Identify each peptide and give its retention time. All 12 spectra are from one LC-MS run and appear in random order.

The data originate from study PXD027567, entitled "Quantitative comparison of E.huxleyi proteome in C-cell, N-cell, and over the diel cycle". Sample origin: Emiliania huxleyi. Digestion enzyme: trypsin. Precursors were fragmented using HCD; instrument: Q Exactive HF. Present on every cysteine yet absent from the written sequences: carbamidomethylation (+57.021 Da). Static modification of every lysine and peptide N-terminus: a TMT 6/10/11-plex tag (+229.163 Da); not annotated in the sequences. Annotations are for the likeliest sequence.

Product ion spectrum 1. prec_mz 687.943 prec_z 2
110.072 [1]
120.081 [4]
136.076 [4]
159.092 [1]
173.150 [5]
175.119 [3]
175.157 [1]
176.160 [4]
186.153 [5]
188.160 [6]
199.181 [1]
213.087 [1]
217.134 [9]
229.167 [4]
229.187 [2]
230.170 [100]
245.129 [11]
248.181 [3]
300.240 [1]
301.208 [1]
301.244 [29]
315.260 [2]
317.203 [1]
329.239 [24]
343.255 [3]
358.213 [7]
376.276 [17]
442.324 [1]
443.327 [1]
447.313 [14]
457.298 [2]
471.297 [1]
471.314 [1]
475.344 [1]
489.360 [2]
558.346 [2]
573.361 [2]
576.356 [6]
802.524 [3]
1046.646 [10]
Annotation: immonium F = 120.081 | intact tag = 230.170 | a1 = 301.244 | b1 = 329.239 | int PFL = 358.213 | y1 = 376.276 | y2 = 447.313 | int PFLL = 471.297 | y3-18 = 558.346 | b3 = 573.361 | y3 = 576.356 | y5 = 802.524 | y7 = 1046.646
Sequence: VPFLLEAK
Probability correct: 0.98
Eluted at 190.9 min

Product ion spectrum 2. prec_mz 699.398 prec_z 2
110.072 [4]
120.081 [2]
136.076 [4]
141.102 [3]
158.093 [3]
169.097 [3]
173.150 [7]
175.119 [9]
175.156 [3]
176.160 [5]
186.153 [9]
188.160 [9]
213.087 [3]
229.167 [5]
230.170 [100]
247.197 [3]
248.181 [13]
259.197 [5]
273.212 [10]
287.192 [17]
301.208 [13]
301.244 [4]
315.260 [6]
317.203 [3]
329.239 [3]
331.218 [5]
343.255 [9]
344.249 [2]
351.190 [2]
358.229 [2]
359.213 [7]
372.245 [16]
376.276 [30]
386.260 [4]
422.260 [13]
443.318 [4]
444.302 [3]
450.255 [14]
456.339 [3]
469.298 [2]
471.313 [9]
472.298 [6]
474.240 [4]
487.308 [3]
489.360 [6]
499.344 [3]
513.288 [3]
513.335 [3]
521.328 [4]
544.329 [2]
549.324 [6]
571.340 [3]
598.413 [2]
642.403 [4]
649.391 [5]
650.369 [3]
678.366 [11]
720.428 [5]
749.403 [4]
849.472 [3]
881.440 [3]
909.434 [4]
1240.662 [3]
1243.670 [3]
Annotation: immonium Y = 136.076 | intact tag = 230.170 | a1 = 259.197 | b1 = 287.192 | y1 = 376.276 | a2 = 422.260 | b2 = 450.255 | y2 = 489.360 | a3 = 521.328 | b3 = 549.324 | y3 = 649.391 | a4 = 650.369 | b4 = 678.366 | y4 = 720.428 | b5 = 749.403 | y5 = 849.472 | a6 = 881.440 | b6 = 909.434
Sequence: GYVEACLK
Probability correct: 0.99
Eluted at 97.3 min

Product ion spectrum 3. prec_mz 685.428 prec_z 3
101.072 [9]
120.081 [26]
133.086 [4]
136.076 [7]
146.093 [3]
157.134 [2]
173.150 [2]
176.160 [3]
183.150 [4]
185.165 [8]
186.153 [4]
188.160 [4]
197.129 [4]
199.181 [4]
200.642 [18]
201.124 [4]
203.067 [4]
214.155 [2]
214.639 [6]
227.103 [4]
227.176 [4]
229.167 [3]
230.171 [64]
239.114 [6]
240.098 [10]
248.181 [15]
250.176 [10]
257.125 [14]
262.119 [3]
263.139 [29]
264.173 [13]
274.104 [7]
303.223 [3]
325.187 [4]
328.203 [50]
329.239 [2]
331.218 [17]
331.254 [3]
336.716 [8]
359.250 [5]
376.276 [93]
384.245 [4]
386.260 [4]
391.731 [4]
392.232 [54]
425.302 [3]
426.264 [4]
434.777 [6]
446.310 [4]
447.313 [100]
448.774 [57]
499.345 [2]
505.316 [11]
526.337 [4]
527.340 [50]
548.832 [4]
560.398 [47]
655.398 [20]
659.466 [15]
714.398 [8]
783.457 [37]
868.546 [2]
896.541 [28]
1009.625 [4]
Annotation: immonium Q = 101.072 | int PV = 197.129 | int LI-28 = 199.181 | int IS = 201.124 | int SD = 203.067 | int LI = 227.176 | intact tag = 230.171 | int QQ = 257.125 | int SDA = 274.104 | a1 = 303.223 | int PVQ = 325.187 | b1 = 331.218 | y1-17 = 359.250 | y1 = 376.276 | y2 = 447.313 | a3 = 499.345 | b3 = 527.340 | y3 = 560.398 | b4 = 655.398 | y4 = 659.466 | b5 = 783.457 | a6 = 868.546 | b6 = 896.541 | b7 = 1009.625
Sequence: TPVQQLISDALVLAK
Probability correct: 0.99
Eluted at 244.6 min

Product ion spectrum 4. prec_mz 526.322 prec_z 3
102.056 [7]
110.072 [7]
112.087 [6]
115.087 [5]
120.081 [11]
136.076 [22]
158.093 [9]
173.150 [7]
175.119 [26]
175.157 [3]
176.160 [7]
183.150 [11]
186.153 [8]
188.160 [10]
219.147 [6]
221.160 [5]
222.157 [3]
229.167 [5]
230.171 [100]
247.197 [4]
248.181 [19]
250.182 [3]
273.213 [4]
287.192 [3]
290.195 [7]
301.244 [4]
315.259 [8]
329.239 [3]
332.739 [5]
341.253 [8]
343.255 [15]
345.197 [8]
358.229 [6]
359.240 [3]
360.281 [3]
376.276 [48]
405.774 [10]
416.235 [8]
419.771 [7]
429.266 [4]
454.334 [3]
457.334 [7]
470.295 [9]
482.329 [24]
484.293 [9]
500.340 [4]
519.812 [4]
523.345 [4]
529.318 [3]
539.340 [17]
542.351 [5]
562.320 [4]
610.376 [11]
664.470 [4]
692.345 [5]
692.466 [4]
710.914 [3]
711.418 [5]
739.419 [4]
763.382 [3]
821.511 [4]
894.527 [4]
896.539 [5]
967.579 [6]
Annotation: immonium E = 102.056 | immonium R-17 = 112.087 | immonium Y = 136.076 | intact tag = 230.171 | b2^2 = 250.182 | b3-17^2 = 290.195 | a1 = 315.259 | b1 = 343.255 | y1 = 376.276 | b5^2 = 419.771 | b2-17 = 482.329 | b6^2 = 484.293 | b7^2 = 519.812 | y2 = 539.340 | y3 = 610.376 | b4-17 = 692.466 | y4 = 739.419 | b5-17 = 821.511 | b6 = 967.579
Sequence: IRPIEEAYK
Probability correct: 0.99
Eluted at 88.1 min

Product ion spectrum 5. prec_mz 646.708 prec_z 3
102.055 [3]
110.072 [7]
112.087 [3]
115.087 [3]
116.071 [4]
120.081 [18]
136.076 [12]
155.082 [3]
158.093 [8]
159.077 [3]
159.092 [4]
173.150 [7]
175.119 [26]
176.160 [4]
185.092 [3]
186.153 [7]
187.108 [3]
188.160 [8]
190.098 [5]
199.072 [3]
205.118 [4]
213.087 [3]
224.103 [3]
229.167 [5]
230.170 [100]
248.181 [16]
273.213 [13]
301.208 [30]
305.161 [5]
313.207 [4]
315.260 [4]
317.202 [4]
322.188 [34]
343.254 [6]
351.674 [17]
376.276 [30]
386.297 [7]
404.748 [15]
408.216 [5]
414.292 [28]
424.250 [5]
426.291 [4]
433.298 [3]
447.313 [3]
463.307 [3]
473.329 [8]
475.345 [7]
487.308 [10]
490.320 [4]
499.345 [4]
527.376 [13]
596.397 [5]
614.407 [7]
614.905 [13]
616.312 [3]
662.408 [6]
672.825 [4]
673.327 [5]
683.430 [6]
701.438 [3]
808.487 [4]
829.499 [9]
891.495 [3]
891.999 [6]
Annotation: immonium E = 102.055 | immonium R-17 = 112.087 | immonium F = 120.081 | y1-17 = 158.093 | y1 = 175.119 | intact tag = 230.170 | a1 = 273.213 | b1 = 301.208 | y2-17 = 305.161 | y2 = 322.188 | a2 = 386.297 | y4^2 = 404.748 | b2 = 414.292 | b3 = 527.376 | b4-18 = 596.397 | b4 = 614.407 | b5-18 = 683.430 | b5 = 701.438 | y4 = 808.487 | b7 = 829.499
Sequence: ALLSSAGVSDKEFR
Probability correct: 0.99
Eluted at 130.6 min

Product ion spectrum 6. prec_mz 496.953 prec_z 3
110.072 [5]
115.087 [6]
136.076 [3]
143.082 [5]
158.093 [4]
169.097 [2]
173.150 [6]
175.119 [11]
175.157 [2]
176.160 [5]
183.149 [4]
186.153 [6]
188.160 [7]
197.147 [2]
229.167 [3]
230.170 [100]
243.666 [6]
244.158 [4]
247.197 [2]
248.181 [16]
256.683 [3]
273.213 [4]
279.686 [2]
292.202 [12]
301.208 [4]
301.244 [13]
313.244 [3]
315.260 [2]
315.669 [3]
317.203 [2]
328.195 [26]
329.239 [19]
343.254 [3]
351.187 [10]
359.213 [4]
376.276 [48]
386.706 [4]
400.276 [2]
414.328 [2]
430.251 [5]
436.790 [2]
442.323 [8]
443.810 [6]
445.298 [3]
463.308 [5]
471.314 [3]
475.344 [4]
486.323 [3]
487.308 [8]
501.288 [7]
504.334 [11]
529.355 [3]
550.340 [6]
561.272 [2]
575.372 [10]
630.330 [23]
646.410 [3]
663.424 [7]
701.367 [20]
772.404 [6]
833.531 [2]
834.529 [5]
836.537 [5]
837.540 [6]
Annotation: intact tag = 230.170 | y2-17^2 = 244.158 | b1 = 359.213 | y1 = 376.276 | b2 = 430.251 | y2-18 = 486.323 | y2-17 = 487.308 | b3 = 501.288 | y2 = 504.334 | y3 = 575.372 | b4 = 630.330 | y4 = 646.410 | b5 = 701.367 | b6 = 772.404
Sequence: EAAEAAAAAQK
Probability correct: 0.99
Eluted at 47.5 min

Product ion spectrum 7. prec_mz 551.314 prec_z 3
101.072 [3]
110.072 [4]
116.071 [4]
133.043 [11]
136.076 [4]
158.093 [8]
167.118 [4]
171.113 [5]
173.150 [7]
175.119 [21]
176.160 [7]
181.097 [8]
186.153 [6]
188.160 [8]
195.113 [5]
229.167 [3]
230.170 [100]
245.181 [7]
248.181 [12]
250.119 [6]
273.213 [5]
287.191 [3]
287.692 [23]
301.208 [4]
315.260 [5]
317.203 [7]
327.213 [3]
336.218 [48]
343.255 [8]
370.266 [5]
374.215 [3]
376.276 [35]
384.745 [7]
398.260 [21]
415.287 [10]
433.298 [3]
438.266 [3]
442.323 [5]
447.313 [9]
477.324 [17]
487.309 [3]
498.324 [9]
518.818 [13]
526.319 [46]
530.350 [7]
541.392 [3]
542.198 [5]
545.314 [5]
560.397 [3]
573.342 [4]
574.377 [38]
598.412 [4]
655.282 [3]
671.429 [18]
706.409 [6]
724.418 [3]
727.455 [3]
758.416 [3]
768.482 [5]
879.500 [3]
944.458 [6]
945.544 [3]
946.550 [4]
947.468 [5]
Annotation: immonium Q = 101.072 | immonium C(cam) = 133.043 | int PP-28 = 167.118 | int PP = 195.113 | intact tag = 230.170 | y3^2 = 287.692 | y4-18^2 = 327.213 | y4^2 = 336.218 | a2 = 370.266 | y1 = 376.276 | y5^2 = 384.745 | b2 = 398.260 | y2 = 477.324 | a3 = 498.324 | b3 = 526.319 | prec-18^3 = 545.314 | y3 = 574.377 | y4 = 671.429 | b5-18 = 706.409 | b5 = 724.418 | y5 = 768.482
Sequence: PAQPTCPPPTK
Probability correct: 0.99
Eluted at 45.6 min

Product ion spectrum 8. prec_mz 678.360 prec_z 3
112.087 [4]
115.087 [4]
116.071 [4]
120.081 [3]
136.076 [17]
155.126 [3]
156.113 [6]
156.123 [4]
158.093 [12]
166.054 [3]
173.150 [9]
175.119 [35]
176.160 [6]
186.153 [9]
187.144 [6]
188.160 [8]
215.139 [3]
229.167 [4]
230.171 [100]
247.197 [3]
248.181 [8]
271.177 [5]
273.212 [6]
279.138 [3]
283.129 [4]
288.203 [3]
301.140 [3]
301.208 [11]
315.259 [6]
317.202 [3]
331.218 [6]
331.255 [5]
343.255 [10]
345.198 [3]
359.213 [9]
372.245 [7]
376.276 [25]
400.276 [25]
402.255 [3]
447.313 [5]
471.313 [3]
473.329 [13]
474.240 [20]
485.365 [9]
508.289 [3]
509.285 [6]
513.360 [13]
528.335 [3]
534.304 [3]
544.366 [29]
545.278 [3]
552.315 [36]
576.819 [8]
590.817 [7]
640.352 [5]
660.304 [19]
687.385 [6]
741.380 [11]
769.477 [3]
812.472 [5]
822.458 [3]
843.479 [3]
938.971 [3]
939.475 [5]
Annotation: immonium R-17 = 112.087 | immonium Y = 136.076 | y1-17 = 158.093 | y1 = 175.119 | intact tag = 230.171 | y2-17 = 271.177 | y2 = 288.203 | a1 = 331.218 | b1 = 359.213 | b2 = 474.240 | b5^2 = 509.285 | y4-18 = 534.304 | b3 = 545.278 | y4 = 552.315 | b6^2 = 590.817 | b7^2 = 640.352 | b4 = 660.304 | y9^2 = 687.385 | b9^2 = 741.380
Sequence: EDADKYVSDYTLR
Probability correct: 0.99
Eluted at 116.0 min

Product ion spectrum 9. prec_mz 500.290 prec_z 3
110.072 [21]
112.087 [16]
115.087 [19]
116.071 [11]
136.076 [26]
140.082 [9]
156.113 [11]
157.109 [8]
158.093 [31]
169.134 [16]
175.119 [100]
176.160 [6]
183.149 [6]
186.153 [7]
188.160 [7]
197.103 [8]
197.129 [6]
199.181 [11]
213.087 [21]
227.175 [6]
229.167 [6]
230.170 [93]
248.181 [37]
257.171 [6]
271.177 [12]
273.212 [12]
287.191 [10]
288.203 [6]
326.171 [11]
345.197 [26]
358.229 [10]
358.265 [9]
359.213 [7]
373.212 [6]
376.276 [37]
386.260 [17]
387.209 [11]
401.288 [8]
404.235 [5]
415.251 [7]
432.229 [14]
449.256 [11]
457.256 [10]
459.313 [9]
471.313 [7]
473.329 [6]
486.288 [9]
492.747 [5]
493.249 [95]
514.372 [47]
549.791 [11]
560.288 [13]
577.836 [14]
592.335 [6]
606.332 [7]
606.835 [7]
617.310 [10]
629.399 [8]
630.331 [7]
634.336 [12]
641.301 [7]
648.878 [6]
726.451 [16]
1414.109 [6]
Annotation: immonium R-17 = 112.087 | y1-18 = 157.109 | y1-17 = 158.093 | y1 = 175.119 | int IL-28 = 199.181 | int PD = 213.087 | int IL = 227.175 | intact tag = 230.170 | y2-17 = 271.177 | y2 = 288.203 | int PDI = 326.171 | b1 = 345.197 | b5^2 = 387.209 | y3 = 401.288 | a2 = 404.235 | b2 = 432.229 | b7^2 = 493.249 | y4 = 514.372 | b8^2 = 549.791 | b3 = 560.288 | y10^2 = 577.836 | b9^2 = 606.332 | b9^2 isotope = 606.835 | b4 = 617.310 | y5 = 629.399 | y6 = 726.451
Sequence: DSQGRPDILLR
Probability correct: 0.99
Eluted at 63.8 min

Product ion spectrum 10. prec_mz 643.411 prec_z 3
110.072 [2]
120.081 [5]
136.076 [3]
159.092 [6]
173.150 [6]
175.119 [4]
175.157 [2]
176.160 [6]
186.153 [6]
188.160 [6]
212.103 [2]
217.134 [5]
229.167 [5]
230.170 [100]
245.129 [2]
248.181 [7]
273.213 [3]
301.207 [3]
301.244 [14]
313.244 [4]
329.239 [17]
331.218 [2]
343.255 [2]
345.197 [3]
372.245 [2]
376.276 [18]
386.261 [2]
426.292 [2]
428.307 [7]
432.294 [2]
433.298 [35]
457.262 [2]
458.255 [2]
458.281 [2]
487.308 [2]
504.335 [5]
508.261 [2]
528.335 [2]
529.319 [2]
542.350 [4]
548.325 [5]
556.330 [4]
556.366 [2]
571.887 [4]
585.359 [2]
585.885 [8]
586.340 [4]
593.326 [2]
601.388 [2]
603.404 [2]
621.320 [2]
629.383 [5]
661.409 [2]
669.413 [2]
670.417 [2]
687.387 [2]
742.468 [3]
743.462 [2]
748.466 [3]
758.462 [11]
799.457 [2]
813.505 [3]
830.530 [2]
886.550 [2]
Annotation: intact tag = 230.170 | a1 = 301.244 | b1 = 329.239 | y1 = 376.276 | b2 = 428.307 | y2 = 433.298 | b3 = 542.350 | y3 = 548.325 | b7^2 = 585.885 | a4 = 601.388 | b4 = 629.383 | y4 = 661.409 | b5 = 742.468 | b10^2 = 748.466 | y5 = 758.462 | b6 = 813.505
Sequence: VVNSLAKPIDGK
Probability correct: 0.99
Eluted at 124.3 min

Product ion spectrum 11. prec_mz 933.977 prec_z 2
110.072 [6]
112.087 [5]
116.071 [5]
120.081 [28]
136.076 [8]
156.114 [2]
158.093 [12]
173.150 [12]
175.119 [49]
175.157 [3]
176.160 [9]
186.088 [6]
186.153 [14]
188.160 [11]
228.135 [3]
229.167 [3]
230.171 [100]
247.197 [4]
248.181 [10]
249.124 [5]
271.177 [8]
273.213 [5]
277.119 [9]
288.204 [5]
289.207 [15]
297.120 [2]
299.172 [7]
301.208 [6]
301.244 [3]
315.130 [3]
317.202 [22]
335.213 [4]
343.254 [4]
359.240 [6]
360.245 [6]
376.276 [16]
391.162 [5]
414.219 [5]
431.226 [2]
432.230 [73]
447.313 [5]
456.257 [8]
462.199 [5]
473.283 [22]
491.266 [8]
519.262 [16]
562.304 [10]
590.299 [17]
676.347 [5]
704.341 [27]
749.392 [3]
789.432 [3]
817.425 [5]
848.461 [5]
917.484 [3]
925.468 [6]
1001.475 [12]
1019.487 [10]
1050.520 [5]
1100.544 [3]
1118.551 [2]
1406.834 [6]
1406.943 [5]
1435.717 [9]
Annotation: immonium R-17 = 112.087 | immonium F = 120.081 | y1-17 = 158.093 | y1 = 175.119 | int AN = 186.088 | int NL = 228.135 | intact tag = 230.171 | int FE-28 = 249.124 | y2-17 = 271.177 | int FE = 277.119 | y2 = 288.204 | a1 = 289.207 | int ENA-18 = 297.120 | int ANL = 299.172 | int ENA = 315.130 | b1 = 317.202 | y3 = 359.240 | int FEN = 391.162 | b2-18 = 414.219 | b2 = 432.230 | y4-17 = 456.257 | int FENA = 462.199 | y4 = 473.283 | a3 = 491.266 | b3 = 519.262 | a4 = 562.304 | b4 = 590.299 | a5 = 676.347 | b5 = 704.341 | y6 = 749.392 | a6 = 789.432 | b6 = 817.425 | y7 = 848.461 | y8-18 = 917.484 | prec-17^2 = 925.468 | b8-18 = 1001.475 | b8 = 1019.487 | y9 = 1050.520 | b9-18 = 1100.544 | b9 = 1118.551 | y13 = 1435.717
Sequence: SDSANLDSVFENAIR
Probability correct: 0.99
Eluted at 181.4 min

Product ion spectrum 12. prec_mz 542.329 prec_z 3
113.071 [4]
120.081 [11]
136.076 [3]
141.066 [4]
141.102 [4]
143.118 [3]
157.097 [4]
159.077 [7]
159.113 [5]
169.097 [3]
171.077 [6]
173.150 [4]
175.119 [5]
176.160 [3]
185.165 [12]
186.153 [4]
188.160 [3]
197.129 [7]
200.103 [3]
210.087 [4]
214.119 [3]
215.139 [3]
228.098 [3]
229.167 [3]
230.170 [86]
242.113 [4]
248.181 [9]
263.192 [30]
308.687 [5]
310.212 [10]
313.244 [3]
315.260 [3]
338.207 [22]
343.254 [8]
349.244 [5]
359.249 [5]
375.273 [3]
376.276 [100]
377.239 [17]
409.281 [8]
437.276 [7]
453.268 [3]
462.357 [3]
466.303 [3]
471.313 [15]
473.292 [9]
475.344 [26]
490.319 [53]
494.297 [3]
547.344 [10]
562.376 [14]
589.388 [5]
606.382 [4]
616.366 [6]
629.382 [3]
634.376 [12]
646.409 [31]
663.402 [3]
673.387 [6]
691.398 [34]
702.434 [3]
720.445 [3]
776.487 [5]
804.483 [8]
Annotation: immonium F = 120.081 | int TG-18 = 141.066 | int TG = 159.077 | int LT-18 = 197.129 | int LT = 215.139 | intact tag = 230.170 | a1 = 349.244 | y1-17 = 359.249 | y1 = 376.276 | b1 = 377.239 | y2 = 475.344 | b2 = 490.319 | b3 = 547.344 | y3 = 562.376 | a4 = 606.382 | b4-18 = 616.366 | b4 = 634.376 | a5 = 663.402 | b5-18 = 673.387 | b5 = 691.398 | y5-18 = 702.434 | y5 = 720.445 | a6 = 776.487 | b6 = 804.483
Sequence: FLGSGLTGTSVK
Probability correct: 0.99
Eluted at 157.5 min